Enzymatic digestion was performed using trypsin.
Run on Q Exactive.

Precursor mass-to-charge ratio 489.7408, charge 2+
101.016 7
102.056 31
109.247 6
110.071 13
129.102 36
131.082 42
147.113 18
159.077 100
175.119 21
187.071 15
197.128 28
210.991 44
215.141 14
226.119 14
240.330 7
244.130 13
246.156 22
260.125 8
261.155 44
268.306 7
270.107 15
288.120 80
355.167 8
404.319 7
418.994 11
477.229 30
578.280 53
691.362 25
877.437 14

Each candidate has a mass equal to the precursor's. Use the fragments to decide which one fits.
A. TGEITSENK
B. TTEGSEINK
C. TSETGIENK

A fits best. Looking at matched b and y ions, we get 8 for A, 3 for B and 3 for C.

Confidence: near certain, 99%
Annotated peaks:
102.056: imm E
129.102: y1-H2O+
131.082: a2+
147.113: y1+
159.077: b2+
187.071: internal-GE
197.128: internal-IT-H2O
215.141: internal-IT
244.130: y2-NH3+
260.125: a3+
261.155: y2+
270.107: b3-H2O+
288.120: b3+
477.229: y4+
578.280: y5+
691.362: y6+
877.437: y8+